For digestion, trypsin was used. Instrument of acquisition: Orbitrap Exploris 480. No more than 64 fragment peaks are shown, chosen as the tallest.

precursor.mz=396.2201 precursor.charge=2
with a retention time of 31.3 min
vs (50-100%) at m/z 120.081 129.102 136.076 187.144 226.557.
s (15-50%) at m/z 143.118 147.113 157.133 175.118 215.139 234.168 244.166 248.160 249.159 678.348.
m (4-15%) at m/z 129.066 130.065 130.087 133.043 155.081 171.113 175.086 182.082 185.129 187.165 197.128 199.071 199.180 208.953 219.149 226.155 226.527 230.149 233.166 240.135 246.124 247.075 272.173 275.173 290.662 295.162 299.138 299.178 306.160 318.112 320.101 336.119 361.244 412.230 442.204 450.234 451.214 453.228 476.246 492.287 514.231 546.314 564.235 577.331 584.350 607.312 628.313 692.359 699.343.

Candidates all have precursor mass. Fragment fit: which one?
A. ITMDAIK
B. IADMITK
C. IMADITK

Result: B, IADMITK. The matched b and y ions number 3 for A, 7 for B and 4 for C.

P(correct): 0.99
Peak annotations: [(129.102, "y1-H2O+"), (130.087, "y1-NH3+"), (147.113, "y1+"), (157.133, "a2+"), (185.129, "b2+"), (230.149, "y2-H2O+"), (248.160, "y2+"), (361.244, "y3+"), (492.287, "y4+"), (607.312, "y5+"), (678.348, "y6+")]